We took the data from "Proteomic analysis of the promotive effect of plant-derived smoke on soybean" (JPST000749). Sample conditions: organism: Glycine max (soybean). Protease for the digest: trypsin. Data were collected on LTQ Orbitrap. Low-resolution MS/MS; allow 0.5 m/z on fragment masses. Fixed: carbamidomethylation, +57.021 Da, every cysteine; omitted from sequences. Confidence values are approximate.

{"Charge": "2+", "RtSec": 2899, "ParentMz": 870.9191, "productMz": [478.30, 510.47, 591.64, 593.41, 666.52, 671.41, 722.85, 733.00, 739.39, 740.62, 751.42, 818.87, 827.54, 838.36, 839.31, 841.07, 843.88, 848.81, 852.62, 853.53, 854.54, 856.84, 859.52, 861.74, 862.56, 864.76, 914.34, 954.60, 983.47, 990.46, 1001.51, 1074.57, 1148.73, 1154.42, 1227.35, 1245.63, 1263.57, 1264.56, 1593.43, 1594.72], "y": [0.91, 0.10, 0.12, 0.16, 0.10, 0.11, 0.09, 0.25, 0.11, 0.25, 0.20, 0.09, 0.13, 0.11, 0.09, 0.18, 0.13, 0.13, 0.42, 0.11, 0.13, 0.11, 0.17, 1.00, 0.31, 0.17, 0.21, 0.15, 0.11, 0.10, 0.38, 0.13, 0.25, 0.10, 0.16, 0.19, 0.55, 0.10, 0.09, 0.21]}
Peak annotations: y4 (478.30), y6 (751.42), y7 (914.34), y8 (1001.51), y9 (1148.73), y12++ (733.00), b5 (593.41), b6 (740.62), b7 (827.54), b8 (990.46), b10 (1263.57), b13 (1594.72), y8-H2O (983.47), b10-H2O (1245.63), parent-H2O++ (861.74), b10 13C (1264.56)
Peptide matches:
- LYQSTFSYCLPSFK (99%)
Modifications: only the fixed ones; Elemental formula: C82H117N17O23S; Precursor error: +0.4 ppm; Matched intensity: 59%; Cleavages seen: 7 of 13; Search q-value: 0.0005; Measured neutral mass: 1739.824 Da; Order not shown by the fragments: L1-Y2, Q3-T5, C9-L10, P11-F13